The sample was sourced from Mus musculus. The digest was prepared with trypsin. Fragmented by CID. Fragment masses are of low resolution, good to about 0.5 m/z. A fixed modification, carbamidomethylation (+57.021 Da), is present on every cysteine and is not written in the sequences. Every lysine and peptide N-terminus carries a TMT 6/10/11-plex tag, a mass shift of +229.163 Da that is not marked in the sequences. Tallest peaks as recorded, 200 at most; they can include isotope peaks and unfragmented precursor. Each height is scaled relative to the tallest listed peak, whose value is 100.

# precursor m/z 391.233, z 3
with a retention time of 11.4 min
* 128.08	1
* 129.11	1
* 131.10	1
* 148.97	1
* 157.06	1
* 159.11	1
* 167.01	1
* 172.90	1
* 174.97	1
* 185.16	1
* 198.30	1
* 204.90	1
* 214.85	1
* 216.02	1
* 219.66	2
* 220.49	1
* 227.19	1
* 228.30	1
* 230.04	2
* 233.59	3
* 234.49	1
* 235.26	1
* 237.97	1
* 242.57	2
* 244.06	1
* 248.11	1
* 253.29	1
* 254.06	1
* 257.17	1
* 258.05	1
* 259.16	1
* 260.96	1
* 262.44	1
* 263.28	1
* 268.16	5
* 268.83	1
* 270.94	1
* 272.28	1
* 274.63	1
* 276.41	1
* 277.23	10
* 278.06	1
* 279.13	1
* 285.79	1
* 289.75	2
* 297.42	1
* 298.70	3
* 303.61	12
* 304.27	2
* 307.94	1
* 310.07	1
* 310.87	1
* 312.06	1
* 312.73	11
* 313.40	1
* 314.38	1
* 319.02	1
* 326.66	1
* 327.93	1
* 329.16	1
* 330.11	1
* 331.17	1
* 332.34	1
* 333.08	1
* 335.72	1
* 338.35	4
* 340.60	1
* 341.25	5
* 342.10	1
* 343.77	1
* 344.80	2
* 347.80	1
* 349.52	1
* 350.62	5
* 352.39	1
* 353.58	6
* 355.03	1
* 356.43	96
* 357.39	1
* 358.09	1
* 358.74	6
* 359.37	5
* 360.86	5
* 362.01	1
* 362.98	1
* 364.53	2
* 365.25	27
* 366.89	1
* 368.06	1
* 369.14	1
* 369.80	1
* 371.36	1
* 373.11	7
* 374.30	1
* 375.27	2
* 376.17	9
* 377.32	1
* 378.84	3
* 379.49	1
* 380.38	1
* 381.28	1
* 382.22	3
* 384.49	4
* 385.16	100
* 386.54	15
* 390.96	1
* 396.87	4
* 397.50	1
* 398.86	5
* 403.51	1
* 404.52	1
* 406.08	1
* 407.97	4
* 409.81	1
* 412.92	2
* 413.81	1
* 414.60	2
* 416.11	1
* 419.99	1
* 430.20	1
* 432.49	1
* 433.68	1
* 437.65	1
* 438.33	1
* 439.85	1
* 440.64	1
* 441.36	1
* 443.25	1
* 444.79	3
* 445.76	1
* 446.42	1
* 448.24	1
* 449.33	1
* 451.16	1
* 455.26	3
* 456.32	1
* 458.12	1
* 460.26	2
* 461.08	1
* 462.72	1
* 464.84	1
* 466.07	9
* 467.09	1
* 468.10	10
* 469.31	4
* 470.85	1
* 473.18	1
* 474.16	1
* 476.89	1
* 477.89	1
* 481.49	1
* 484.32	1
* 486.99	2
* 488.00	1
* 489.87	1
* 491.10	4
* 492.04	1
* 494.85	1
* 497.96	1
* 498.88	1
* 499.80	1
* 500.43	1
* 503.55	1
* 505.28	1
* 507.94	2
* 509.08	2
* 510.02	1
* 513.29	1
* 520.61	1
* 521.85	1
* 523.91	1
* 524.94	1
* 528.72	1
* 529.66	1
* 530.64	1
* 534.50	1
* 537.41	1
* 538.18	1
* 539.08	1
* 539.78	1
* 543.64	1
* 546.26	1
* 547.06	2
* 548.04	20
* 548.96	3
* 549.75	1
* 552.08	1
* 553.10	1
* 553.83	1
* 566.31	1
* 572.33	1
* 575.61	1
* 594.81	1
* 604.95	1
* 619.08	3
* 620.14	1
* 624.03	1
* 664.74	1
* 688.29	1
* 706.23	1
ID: VHSAGDK
Conf.: 0.85
Modified residues: only the fixed ones
Elemental formula: C45[13C]8H88N12[15N]2O15
Calculated monoisotopic mass: 1170.6763 Da
Share of listed intensity explained: 37%
Bond coverage: 5 of 6
Measured neutral mass: 1170.677 Da
Annotated peaks:
ion	m/z
b(3)++	277.23
b(4)-H2O++	303.61
b(4)++	312.73
b(5)++	341.25
y(5)++	353.58
y(1)+	376.17
y(1)+ 13C	377.32
parent-H2O+++	385.16
b(2)+	466.07
b(2)+ 13C	467.09
y(2)+	491.10
y(2)+ 13C	492.04
y(3)+	548.04
y(3)+ 13C	548.96
y(4)+	619.08
y(4)+ 13C	620.14